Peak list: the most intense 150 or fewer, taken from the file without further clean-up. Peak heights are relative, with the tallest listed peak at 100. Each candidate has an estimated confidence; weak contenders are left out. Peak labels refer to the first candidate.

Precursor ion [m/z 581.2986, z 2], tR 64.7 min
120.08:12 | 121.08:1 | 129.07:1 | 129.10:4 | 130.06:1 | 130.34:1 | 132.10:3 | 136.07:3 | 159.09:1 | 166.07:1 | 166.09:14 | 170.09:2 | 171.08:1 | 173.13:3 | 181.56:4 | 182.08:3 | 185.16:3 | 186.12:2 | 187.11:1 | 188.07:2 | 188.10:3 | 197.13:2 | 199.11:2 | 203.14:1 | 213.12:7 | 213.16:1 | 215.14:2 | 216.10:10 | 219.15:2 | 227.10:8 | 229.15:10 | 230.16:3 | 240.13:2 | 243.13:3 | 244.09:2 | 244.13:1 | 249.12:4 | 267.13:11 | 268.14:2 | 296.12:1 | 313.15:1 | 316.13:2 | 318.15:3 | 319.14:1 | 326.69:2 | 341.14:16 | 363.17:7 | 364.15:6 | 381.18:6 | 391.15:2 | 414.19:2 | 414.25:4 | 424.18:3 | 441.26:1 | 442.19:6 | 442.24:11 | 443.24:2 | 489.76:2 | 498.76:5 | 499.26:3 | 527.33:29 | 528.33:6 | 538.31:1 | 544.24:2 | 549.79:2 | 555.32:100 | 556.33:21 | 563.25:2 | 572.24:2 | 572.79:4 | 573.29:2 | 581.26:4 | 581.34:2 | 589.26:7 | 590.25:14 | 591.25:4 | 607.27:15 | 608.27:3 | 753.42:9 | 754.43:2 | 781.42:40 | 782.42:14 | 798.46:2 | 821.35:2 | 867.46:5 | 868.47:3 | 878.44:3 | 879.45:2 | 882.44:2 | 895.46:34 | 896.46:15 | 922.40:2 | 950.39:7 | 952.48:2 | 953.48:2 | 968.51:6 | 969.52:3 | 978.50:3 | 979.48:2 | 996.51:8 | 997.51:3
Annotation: 166.09 [y_1 +F] | 267.13 [y_2 +T] | 381.18 [y_3 +N] | 607.27 [y_5 +PE] | 442.24 [b_4] | 555.32 [b_5 +L] | 326.69 [b_6++ +P] | 781.42 [b_7 +E] | 895.46 [b_8 +N] | 996.51 [b_9 +T] | 498.76 [b_9++] | 249.12 [y_2-H2O] | 363.17 [y_3-H2O] | 364.15 [y_3-NH3] | 589.26 [y_5-H2O] | 590.25 [y_5-NH3] | 878.44 [b_8-NH3] | 978.50 [b_9-H2O] | 979.48 [b_9-NH3] | 489.76 [b_9-H2O++] | 414.25 [a_4] | 527.33 [a_5] | 753.42 [a_7] | 867.46 [a_8] | 968.51 [a_9] | 572.79 [prec-NH3++] | 188.10 [int NT-CO] | 199.11 [int PE-CO] | 216.10 [int NT] | 227.10 [int PE] | 244.09 [int EN] | 341.14 [int PEN] | 442.19 [int PENT] | 120.08 [F immonium] | 121.08 [F immonium isotope] | 268.14 [y_2 isotope] | 443.24 [b_4 isotope] | 499.26 [b_9++ isotope] | 528.33 [a_5 isotope] | 556.33 [b_5 isotope] | 573.29 [prec-NH3++ isotope] | 591.25 [y_5-NH3 isotope] | 608.27 [y_5 isotope] | 754.43 [a_7 isotope] | 782.42 [b_7 isotope] | 868.47 [a_8 isotope] | 879.45 [b_8-NH3 isotope] | 896.46 [b_8 isotope] | 969.52 [a_9 isotope] | 997.51 [b_9 isotope]
Sequences that fit:
* RDGLLPENTF, confident, 99%
PTMs: none
Molecular formula: C51H80N14O17
Explained intensity: 80%
Bonds covered: 6 of 9
From protein: Glucose-6-phosphate 1-dehydrogenase (G6PD, P11413)
Taxon: Homo sapiens

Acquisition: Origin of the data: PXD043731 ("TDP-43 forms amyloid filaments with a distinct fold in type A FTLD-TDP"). The biological source of the sample is Homo sapiens. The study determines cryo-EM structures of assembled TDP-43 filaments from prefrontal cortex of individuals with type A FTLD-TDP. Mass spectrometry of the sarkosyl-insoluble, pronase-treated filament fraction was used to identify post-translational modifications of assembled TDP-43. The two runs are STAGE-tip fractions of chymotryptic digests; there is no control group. The protein sample was treated with chymotrypsin for digestion. Measured on Orbitrap Eclipse (HCD).